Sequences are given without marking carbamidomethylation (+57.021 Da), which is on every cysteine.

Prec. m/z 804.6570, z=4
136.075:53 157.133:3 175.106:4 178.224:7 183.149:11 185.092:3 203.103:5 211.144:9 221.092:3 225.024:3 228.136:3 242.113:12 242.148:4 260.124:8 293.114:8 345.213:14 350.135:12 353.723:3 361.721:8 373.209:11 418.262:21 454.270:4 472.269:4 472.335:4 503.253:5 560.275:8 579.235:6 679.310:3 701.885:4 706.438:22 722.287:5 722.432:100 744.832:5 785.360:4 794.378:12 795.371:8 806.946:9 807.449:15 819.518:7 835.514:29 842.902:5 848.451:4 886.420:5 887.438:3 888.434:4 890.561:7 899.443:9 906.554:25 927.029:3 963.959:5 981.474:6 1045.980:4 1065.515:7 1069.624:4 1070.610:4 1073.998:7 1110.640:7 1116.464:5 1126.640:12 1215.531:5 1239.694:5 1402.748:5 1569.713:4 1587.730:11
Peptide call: TTGIVM[Oxidation]DSGDGVTHTVPIYEGYALPH[Oxidation]AILR (prob. 30%); alternatively TTGIVM[Oxidation]DSGDGVTHTVPIYEGYALP[Oxidation]HAILR (prob. 5%)
Marked peaks (first sequence):
- Y immonium, 136.075
- a2, 175.106
- int(PI-CO), 183.149
- b2-H2O, 185.092
- b2, 203.103
- int(PI), 211.144
- int(GY), 221.092
- b3-H2O, 242.113
- b3, 260.124
- int(YE), 293.114
- a4, 345.213
- int(YEG), 350.135
- y6^2+, 361.721
- b4, 373.209
- y7^2+, 418.262
- b5-H2O, 454.270
- b5, 472.269
- int(PIYE), 503.253
- int(PIYEG), 560.275
- y6, 722.432
- b15^2+, 744.832
- b16-H2O^2+, 785.360
- b16^2+, 794.378
- y7, 835.514
- b17^2+, 842.902
- b18^2+, 899.443
- y8, 906.554
- y9, 1069.624
- b21^2+, 1073.998
- y10, 1126.640
- b16-H2O, 1569.713
- b16, 1587.730

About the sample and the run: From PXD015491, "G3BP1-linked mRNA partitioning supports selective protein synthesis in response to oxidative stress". The sample was sourced from Homo sapiens. Sample details: strain: PC-3; material: cells; extract: streptavidin pull-down of APEX-biotinylated proteins; silac mix: light empty-vector APEX control and heavy APEX-G3BP1. The proteins had been digested by trypsin. For these measurements the instrument was Orbitrap Fusion Lumos and fragmentation was done by HCD.